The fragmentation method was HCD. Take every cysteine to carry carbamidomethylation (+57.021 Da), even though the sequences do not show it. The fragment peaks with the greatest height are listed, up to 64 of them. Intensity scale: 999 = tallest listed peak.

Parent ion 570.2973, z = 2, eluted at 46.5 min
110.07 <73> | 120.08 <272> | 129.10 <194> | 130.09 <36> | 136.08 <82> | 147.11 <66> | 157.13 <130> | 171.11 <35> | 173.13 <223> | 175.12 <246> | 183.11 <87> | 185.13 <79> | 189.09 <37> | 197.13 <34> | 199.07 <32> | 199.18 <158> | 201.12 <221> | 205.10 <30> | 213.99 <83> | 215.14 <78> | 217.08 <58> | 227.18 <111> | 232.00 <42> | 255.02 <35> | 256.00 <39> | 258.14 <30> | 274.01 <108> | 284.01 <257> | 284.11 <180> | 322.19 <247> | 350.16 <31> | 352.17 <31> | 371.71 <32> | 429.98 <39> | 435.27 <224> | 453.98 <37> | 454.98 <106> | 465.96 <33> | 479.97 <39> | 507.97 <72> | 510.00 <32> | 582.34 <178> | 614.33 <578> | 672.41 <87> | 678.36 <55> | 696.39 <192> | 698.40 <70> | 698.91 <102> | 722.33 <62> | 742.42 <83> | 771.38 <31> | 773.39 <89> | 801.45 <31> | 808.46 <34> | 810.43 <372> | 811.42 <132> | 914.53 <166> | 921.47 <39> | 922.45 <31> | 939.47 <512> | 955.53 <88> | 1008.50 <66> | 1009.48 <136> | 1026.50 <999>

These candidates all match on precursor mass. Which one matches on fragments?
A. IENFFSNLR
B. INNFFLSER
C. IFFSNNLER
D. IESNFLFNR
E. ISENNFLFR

E: ISENNFLFR.

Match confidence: 99%
Fragment annotation: 175.12 y1 | 322.19 y2 | 435.27 y3 | 582.34 y4 | 696.39 y5 | 810.43 y6 | 939.47 y7 | 1026.50 y8 | 201.12 b2 | 921.47 y7-H2O | 922.45 y7-NH3 | 1008.50 y8-H2O | 1009.48 y8-NH3 | 183.11 b2-H2O | 173.13 a2 | 189.09 SE-CO internal | 199.07 SE-H2O internal | 217.08 SE internal | 120.08 imm F